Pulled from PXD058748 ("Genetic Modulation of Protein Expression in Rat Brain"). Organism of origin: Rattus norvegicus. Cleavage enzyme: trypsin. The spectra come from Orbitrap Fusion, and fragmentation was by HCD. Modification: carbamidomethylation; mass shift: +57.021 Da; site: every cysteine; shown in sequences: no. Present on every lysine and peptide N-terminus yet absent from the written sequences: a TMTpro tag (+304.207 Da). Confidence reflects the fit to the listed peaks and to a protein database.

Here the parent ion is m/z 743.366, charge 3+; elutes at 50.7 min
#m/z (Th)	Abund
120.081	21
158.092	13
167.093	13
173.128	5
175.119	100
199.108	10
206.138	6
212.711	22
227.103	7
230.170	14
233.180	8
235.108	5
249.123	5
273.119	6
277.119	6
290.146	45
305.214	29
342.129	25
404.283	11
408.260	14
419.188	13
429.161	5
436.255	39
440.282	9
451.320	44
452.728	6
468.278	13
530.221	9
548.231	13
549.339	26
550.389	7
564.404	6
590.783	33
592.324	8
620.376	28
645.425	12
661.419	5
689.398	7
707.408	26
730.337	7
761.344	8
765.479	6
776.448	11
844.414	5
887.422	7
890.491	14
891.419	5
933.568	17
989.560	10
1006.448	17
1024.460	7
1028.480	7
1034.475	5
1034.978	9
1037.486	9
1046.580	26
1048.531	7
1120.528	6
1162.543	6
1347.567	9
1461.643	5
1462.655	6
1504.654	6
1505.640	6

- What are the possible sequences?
  - MLASPEDFETVREEDR [99%]

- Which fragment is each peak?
  175.119 (y1), 290.146 (y2), 436.255 (b1), 590.783 (y9^2), 305.214 (cleaved tag), 620.376 (b3), 707.408 (b4), 549.339 (b2), 342.129 (int(PED)), 120.081 (imm F), 408.260 (a1), 419.188 (y3), 158.092 (y1-NH3), 548.231 (y4), 199.108 (int(PE-CO)), 530.221 (y4-H2O), 761.344 (y12^2), 1048.531 (b7), 227.103 (int(PE)), 689.398 (b4-H2O), 887.422 (y7-NH3), 273.119 (y2-NH3), 1162.543 (y9-H2O), 277.119 (int(FE)), 452.728 (y7^2), 1504.654 (y12-NH3), 249.123 (int(FE-CO)), 429.161 (int(SPED))